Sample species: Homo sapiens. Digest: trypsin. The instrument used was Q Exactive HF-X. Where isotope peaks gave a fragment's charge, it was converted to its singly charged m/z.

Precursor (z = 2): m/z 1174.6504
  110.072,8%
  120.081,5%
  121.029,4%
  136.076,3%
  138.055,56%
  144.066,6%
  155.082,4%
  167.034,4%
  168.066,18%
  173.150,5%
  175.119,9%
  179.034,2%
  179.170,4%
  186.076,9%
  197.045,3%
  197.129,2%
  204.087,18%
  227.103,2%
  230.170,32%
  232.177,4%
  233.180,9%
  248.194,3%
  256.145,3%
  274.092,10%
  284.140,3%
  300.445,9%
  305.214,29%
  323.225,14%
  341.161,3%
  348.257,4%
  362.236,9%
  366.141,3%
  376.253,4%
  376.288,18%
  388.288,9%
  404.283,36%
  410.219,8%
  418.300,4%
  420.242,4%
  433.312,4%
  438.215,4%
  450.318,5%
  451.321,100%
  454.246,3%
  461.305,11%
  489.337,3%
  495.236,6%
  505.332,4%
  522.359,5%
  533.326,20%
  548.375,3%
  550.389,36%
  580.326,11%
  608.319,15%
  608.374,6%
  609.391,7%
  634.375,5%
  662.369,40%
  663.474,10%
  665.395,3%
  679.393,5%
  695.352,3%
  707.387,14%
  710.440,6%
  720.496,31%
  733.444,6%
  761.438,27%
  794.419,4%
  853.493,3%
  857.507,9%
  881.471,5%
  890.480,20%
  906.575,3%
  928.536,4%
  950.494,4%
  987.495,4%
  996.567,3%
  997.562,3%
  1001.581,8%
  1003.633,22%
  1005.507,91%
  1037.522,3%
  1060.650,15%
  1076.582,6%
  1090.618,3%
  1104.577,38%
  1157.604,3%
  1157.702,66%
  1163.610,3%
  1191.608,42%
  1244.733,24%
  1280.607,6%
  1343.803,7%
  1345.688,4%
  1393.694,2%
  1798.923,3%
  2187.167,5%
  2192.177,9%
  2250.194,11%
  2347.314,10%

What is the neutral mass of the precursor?
The expression (m/z − 1.00728) × 2 evaluates to 2347.286 Da.

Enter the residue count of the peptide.
It has 16 residues.

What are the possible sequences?
1. (+304.21)-VEEVEDVSPGPWGLVK(+304.21): high

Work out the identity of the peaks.
451.321 [y1], 1005.507 [b6], 1157.702 [y8], 1191.608 [b8], 662.369 [b3], 1104.577 [b7], 550.389 [y2], 404.283 [b1], 720.496 [y4], 305.214 [whole tag], 761.438 [b4], 1244.733 [y9], 1003.633 [y6], 890.480 [b5], 533.326 [b2], 376.288 [a1], 608.319 [internal PGPWGL], 1060.650 [y7], 663.474 [y3], 1343.803 [y10], 1076.582 [a7], 495.236 [internal PGPWG], 733.444 [a4], 634.375 [a3], 155.082 [internal PG], 438.215 [internal PGPW], 433.312 [y1-H2O], 987.495 [b6-H2O], 505.332 [a2], 1345.688 [b10], 341.161 [internal GPW], 1163.610 [a8], 454.246 [internal PWGL], 284.140 [internal PW], 1798.923 [b14], 256.145 [internal PW-CO], 906.575 [y5]